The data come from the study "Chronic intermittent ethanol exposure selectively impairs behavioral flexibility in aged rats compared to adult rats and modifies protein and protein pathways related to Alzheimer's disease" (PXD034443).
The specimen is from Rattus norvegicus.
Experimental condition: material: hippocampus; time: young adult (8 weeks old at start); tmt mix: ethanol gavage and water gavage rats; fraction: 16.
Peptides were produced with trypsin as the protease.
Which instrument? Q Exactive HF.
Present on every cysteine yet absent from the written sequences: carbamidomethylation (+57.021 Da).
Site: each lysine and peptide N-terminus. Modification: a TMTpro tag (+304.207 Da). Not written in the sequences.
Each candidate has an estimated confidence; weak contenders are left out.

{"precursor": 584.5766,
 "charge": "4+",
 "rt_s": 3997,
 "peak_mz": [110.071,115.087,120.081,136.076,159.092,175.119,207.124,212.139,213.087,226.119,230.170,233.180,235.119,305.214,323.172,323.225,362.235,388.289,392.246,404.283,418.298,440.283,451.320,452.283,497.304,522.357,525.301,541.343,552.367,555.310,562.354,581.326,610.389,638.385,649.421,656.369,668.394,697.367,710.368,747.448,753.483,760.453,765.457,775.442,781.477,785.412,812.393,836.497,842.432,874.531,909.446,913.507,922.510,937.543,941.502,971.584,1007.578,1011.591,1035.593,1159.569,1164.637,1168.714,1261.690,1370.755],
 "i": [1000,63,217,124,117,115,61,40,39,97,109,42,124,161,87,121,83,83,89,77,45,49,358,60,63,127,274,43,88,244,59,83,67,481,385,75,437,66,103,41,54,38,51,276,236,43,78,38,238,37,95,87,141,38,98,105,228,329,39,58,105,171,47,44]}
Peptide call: GYLHFLEPHTAGWAK
Confidence: very high, 99%
Elemental formula: C99[13C]14H165N23[15N]4O26 | Theoretical neutral mass: 2334.2770 Da | Share of listed intensity explained: 47% | Cleavages seen: 13 of 14 | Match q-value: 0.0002 | From protein: Kinesin-like protein KIF1A (Kif1a, F1M4A4) | Stretches of unproven order: G12-W13
Annotated peaks:
- imm H, 110.071
- b3, 638.385
- y1, 451.320
- b4, 775.442
- b2, 525.301
- imm F, 120.081
- whole tag, 305.214
- b5, 922.510
- y2, 522.357
- imm Y, 136.076
- int. PH, 235.119
- imm W, 159.092
- b7, 1164.637
- b1, 362.235
- a3, 610.389
- a2, 497.304
- int. PH-CO, 207.124
- y4, 765.457
- b8, 1261.690
- y4-H2O, 747.448
- b6, 1035.593
- y5, 836.497
- y6, 937.543